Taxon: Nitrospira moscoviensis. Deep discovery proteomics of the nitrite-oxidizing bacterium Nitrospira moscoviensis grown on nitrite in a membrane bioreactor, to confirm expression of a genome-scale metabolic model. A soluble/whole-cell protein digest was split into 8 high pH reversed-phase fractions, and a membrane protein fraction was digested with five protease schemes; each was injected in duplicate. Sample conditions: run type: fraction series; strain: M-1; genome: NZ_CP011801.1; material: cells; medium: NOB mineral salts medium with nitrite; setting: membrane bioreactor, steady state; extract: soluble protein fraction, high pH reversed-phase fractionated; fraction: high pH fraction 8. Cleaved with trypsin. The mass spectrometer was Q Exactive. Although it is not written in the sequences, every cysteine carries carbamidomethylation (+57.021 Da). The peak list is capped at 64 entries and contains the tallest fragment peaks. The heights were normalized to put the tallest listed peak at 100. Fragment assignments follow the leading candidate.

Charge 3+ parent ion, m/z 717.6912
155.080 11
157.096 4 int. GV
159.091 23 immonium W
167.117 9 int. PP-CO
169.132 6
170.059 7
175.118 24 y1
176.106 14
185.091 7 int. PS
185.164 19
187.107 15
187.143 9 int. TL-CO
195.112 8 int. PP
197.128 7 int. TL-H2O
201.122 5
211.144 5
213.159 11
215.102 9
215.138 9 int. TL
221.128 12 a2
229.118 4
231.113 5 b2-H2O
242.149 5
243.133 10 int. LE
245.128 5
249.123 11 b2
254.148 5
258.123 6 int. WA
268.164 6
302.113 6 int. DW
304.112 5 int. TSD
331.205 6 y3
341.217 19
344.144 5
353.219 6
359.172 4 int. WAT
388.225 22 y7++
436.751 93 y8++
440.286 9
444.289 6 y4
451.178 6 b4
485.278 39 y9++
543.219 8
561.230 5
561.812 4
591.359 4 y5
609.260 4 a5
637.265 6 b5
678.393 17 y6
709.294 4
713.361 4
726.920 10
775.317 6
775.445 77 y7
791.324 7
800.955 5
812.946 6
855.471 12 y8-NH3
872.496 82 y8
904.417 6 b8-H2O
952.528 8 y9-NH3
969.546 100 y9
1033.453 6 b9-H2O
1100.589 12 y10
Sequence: FTSDWATLEMPPPSFLGVR (prob. 99%)
Modified residues: none | Mass error: +0.5 ppm | Share of listed intensity explained: 74% | Bond coverage: 12 of 18 | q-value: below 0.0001 | Protein: Methionine synthase (metH, A0A0K2GCU2) | Position in protein: 917-935 | Order taken from the database: F1-T2, S3-D4, A6-E9, G17-V18